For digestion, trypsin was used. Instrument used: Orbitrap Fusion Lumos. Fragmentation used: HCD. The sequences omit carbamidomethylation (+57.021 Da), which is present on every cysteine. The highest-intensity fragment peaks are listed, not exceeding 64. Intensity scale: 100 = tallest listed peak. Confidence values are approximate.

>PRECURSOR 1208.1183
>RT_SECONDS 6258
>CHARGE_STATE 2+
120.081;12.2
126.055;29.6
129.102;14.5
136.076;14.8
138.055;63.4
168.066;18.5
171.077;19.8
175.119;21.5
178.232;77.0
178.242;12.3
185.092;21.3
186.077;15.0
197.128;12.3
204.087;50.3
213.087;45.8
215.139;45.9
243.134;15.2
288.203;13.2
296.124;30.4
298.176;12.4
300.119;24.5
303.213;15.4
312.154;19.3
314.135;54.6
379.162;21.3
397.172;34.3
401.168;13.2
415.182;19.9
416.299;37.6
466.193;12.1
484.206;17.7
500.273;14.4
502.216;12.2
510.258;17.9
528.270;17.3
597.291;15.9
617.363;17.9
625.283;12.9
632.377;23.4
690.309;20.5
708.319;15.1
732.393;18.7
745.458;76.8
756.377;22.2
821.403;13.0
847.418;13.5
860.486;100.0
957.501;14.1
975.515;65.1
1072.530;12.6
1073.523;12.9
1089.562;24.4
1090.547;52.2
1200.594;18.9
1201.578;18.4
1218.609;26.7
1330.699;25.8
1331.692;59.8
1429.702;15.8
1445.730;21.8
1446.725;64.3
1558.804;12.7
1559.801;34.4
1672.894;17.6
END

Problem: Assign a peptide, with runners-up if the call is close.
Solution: EISPDTTLLDLQNN(deam)DISELRK, probability 98%

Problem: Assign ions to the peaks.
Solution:
* 303.213 = y2
* 416.299 = y3
* 632.377 = y5
* 745.458 = y6
* 860.486 = y7
* 975.515 = y8
* 1089.562 = y9
* 1330.699 = y11
* 1445.730 = y12
* 1558.804 = y13
* 243.134 = b2
* 129.102 = y1-H2O
* 957.501 = y8-H2O
* 1072.530 = y9-NH3
* 1200.594 = y10-NH3
* 312.154 = b3-H2O
* 625.283 = b6-H2O
* 215.139 = a2
* 296.124 = internal PDT-H2O
* 298.176 = internal ISP
* 300.119 = internal SPD
* 314.135 = internal PDT
* 401.168 = internal SPDT
* 415.182 = internal PDTT
* 528.270 = internal PDTTL

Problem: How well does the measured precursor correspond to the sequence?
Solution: The mass error is +1.8 ppm, as the calculated m/z is 1208.1161.

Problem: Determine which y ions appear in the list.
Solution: y2, y3, y5, y6, y7, y8, y9, y11, y12 and y13.

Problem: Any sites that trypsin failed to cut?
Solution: After R20; 1 in total.